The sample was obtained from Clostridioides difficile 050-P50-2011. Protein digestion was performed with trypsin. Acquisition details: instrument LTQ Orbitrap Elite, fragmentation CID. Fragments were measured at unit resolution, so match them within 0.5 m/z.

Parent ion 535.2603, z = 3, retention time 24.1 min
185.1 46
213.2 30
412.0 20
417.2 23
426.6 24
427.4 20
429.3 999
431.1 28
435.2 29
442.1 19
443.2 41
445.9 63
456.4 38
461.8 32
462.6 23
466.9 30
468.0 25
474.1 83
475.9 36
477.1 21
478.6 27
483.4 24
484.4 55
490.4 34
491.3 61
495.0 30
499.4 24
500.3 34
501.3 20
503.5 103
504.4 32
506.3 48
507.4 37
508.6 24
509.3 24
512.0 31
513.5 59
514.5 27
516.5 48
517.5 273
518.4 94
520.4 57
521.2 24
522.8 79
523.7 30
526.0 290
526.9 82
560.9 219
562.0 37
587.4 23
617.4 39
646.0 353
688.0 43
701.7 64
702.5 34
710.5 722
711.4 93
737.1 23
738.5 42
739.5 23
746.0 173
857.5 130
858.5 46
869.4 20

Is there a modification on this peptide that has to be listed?
None to report.

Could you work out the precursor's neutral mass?
1602.759 Da, i.e. (m/z − 1.00728) × 3.

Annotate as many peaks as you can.
710.5 -> y13^2, 646.0 -> y12^2, 560.9 -> y10^2, 746.0 -> y14^2, 503.5 -> y9^2, 474.1 -> y13^3, 185.1 -> b2, 617.4 -> y11^2

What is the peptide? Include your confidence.
LAEGLDDGKTNNSNR (secure, 99%)

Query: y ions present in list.
y9, y10, y11, y12, y13 and y14.

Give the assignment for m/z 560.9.
Ion y10^2 is the peak at m/z 560.9: the last 10 residues (DDGKTNNSNR), charge 2+.